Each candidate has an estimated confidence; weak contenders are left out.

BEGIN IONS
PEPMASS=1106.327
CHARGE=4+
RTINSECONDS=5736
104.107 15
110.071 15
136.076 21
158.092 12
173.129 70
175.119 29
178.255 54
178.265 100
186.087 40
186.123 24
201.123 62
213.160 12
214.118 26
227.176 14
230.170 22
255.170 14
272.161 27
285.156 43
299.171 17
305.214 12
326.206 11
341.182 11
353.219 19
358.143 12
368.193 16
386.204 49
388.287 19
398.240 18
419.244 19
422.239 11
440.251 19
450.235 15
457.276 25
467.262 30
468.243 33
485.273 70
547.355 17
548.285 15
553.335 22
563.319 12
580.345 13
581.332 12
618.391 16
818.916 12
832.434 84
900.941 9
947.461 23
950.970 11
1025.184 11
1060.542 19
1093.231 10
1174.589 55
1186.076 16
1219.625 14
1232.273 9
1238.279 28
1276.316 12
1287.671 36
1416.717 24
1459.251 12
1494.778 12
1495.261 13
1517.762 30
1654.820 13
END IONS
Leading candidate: SLANVILGGYGTTSTAGGK(tmtpro)PMEISGTHTEINLDNAVEMIR [very likely]
Modified residues: a TMTpro tag on K19 | Monoisotopic mass: 4421.2531 Da | Cleavages seen: 15 of 39 | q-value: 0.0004
Explained peaks: 110.071 = imm. H, 136.076 = imm. Y, 158.092 = y1-17, 173.129 = a2, 175.119 = y1, 186.087 = internal AN, 186.123 = internal NV-28, 201.123 = b2, 213.160 = internal VI, 214.118 = internal NV, 227.176 = internal IL, 272.161 = b3, 285.156 = internal ANV, 299.171 = internal LAN, 305.214 = intact tag, 358.143 = internal PME, 368.193 = b4-18, 386.204 = b4, 398.240 = internal LANV, 419.244 = y3, 457.276 = a5, 467.262 = b5-18, 468.243 = b5-17, 485.273 = b5, 547.355 = internal GGK(tmtpro), 548.285 = y4, 580.345 = b6-18, 581.332 = b6-17, 618.391 = internal AGGK(tmtpro), 818.916 = y14-18^2, 832.434 = y7, 947.461 = y8, 1060.542 = y9, 1174.589 = y10, 1287.671 = y11, 1416.717 = y12, 1494.778 = b28-18^2, 1495.261 = b28-17^2, 1517.762 = y13, 1654.820 = y14

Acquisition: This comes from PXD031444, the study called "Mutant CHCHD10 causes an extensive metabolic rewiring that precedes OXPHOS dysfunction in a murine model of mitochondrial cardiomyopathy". Sample origin: Mus musculus. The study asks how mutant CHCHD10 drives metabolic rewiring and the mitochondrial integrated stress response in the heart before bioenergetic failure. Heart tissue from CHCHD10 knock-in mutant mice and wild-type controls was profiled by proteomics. Sample conditions: material: heart. The sample was digested using trypsin. Peptides were fragmented with HCD and the spectra were recorded on Orbitrap Fusion Lumos.